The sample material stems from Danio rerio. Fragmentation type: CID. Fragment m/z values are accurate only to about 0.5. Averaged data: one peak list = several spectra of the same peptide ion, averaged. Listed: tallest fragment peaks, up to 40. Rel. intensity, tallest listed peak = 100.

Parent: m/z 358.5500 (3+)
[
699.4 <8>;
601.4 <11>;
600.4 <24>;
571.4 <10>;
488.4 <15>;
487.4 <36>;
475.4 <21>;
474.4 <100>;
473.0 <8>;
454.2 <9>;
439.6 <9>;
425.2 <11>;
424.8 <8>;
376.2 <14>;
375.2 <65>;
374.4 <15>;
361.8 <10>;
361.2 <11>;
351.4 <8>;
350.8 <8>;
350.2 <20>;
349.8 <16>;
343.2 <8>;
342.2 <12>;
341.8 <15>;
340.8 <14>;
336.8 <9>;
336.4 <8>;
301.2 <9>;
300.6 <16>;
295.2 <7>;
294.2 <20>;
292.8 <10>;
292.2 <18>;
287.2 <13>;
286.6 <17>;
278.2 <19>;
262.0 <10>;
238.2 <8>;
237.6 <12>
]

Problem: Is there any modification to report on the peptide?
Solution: No modification to report.

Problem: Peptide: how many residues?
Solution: A total of 9 residues.

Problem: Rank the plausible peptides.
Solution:
#1 KPNFLVVEK (98%)

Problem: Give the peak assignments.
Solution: 294.2: y5++ | 350.2: b6++ | 375.2: y3+ | 376.2: y3+ 13C | 425.2: y7++ | 474.4: y4+ | 475.4: y4+ 13C | 487.4: b4+ | 488.4: b4+ 13C | 600.4: b5+ | 601.4: b5+ 13C | 699.4: b6+